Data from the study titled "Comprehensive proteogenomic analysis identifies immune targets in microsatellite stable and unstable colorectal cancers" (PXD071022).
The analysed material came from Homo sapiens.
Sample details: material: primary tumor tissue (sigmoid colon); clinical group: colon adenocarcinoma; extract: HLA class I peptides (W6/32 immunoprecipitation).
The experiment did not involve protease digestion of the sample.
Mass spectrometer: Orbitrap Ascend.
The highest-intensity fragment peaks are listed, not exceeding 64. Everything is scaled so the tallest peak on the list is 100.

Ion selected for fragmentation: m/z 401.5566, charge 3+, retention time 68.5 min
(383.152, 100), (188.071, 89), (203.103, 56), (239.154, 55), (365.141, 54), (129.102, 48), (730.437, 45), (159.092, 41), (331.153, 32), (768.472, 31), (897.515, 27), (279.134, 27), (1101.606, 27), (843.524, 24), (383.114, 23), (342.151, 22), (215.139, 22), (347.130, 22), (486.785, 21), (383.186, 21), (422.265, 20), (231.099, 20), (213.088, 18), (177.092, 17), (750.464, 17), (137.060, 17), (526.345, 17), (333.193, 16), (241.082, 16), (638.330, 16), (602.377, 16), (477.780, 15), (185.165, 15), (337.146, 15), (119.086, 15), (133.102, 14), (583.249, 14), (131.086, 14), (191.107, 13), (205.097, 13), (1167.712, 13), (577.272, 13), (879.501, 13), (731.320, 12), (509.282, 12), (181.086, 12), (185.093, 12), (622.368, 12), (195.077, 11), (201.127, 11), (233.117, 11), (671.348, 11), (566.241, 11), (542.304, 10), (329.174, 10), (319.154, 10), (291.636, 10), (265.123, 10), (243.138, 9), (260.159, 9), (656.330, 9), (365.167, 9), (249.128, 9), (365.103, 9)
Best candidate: TEELQRIKW [99%]
Modifications: none; Error: +2.0 ppm; Matched intensity: 26%; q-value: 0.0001; From protein: Cytohesin-4 (CYTH4, Q9UIA0); Protein's organism: Homo sapiens; Neutral mass: 1201.648 Da; Order not fixed by the main ion series: R6-I7
Explained peaks:
m/z 159.09: Imm-W
m/z 203.10: a2
m/z 205.10: y1
m/z 213.09: b2-H2O
m/z 231.10: b2
m/z 333.19: y2
m/z 422.27: y6^2+
m/z 477.78: y7-H2O^2+
m/z 486.79: y7^2+
m/z 526.35: int QRIK
m/z 542.30: y8-H2O^2+
m/z 602.38: y4
m/z 730.44: y5
m/z 843.52: y6
m/z 1101.61: y8